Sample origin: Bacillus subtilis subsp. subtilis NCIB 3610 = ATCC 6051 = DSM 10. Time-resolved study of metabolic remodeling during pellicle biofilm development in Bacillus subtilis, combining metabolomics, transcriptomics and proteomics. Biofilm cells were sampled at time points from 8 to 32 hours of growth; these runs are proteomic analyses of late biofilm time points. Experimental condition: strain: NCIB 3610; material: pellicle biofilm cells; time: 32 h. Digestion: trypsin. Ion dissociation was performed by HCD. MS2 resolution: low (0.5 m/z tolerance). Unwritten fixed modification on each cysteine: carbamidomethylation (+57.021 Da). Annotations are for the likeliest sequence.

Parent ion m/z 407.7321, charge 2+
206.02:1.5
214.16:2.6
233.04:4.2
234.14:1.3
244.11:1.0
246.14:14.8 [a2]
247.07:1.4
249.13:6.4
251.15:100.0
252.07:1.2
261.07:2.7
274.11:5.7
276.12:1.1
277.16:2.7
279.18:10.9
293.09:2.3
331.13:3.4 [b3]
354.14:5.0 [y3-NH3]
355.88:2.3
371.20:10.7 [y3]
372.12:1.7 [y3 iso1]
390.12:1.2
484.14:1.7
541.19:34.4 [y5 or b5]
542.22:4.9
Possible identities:
1. SWGIPVR: 0.98
Formula: C38H59N11O9; Intensity explained: 31%; Backbone bonds with an ion: 2 of 6; Taxon: Bacillus subtilis; Precursor neutral mass: 813.450 Da; Stretches of unproven order: S1-G3, P5-R7